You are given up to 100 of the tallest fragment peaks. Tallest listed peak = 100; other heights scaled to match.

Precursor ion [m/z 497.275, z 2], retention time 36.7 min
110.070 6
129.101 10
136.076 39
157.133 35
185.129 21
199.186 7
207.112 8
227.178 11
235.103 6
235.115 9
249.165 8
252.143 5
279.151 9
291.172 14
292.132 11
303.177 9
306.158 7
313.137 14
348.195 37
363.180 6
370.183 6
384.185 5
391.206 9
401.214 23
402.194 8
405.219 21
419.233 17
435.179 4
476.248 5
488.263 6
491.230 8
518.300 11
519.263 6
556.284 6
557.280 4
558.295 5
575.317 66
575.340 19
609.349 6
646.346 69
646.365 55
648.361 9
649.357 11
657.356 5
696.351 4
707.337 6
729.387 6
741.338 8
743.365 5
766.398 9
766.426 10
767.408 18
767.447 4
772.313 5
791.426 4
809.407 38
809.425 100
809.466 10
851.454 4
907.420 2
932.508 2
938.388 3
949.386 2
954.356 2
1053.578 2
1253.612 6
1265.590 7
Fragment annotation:
291.172	y3
518.300	y5
646.346	y7
809.407	y8
405.219	y8^2+
185.129	b2
348.195	b3
419.233	b4
476.248	b5
575.317	b6
402.194	y4-NH3
558.295	y6-NH3
279.151	y6-H2O^2+
401.214	b4-H2O
157.133	a2
488.263	precursor-H2O^2+
292.132	internal-YAG
136.076	immonium Y
Candidate peptides:
1) ALYAGVQSGK, 99%
Mods: none
Monoisotopic mass: 992.5291 Da
Explained intensity: 48%
Bond coverage: 6 of 9
Neutral mass: 992.535 Da
Order taken from the database: A1-L2, S8-K10

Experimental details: Species: Chlamydomonas reinhardtii. Recorded for this sample: strain: CC-2895 6145c mt-; genotype: wild type; material: cells; medium: Tris-acetate-phosphate (TAP); time: mid-log phase; treatment: N-propargylmaleimide labelling. The digesting enzyme was trypsin. Analysis was carried out on TripleTOF 5600.